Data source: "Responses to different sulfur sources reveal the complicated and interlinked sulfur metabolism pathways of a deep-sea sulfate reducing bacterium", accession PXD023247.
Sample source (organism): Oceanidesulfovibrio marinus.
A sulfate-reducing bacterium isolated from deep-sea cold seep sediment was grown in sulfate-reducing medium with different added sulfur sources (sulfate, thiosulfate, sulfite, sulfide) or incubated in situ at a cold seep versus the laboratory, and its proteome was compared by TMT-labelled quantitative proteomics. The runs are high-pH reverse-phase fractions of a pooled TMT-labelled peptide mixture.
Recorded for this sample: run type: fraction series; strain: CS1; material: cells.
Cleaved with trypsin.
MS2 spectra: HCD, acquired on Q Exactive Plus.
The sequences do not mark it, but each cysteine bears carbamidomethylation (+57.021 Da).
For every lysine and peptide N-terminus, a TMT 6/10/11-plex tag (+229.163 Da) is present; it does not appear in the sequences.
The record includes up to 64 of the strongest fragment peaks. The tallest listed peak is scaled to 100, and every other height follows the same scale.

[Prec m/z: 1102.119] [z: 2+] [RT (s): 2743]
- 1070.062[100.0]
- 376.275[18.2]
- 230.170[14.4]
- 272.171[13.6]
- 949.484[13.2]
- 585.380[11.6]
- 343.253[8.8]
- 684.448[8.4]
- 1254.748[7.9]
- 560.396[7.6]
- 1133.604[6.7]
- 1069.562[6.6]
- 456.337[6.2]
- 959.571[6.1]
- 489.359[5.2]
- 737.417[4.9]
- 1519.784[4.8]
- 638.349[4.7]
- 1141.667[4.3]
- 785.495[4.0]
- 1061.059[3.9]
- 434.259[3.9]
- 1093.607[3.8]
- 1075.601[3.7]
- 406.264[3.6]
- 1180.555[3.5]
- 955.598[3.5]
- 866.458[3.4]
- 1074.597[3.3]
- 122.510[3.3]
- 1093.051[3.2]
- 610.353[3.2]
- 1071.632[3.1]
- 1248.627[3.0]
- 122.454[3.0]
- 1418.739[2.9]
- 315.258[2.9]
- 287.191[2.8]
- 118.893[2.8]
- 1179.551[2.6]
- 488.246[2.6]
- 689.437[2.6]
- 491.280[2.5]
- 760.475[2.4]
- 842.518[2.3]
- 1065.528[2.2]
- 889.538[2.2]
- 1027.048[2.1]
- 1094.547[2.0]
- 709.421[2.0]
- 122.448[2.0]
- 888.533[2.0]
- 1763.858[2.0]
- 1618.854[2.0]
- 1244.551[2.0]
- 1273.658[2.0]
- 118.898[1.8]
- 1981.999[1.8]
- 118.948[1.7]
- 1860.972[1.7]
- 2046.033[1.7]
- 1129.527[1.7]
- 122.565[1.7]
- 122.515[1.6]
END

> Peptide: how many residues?
It contains 18 residues.

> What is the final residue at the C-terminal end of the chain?
Arginine, R.

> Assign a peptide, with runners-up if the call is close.
  LLEVTGIDAIPQHVSEPR (confident, 99%)

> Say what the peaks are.
272.17 is y2; 488.25 is y4; 949.48 is y8; 1133.60 is y10; 1248.63 is y11; 1418.74 is y13; 1519.78 is y14; 1618.85 is y15; 1860.97 is y17; 343.25 is b1; 456.34 is b2; 585.38 is b3; 684.45 is b4; 785.50 is b5; 842.52 is b6; 955.60 is b7; 1141.67 is b9; 1254.75 is b10; 315.26 is a1; 1093.61 is precursor-NH3^2+; 230.17 is cleaved tag
Apparently also in the isolation window: GFGFVEM(ox)DDAGAAEAIK [z=2] - 376.28 is y1; 434.26 is b2; 489.36 is y2; 491.28 is b3; 560.40 is y3; 638.35 is b4; 689.44 is y4; 737.42 is b5; 760.48 is y5; 866.46 is b6; 888.53 is y7; 959.57 is y8; 1074.60 is y9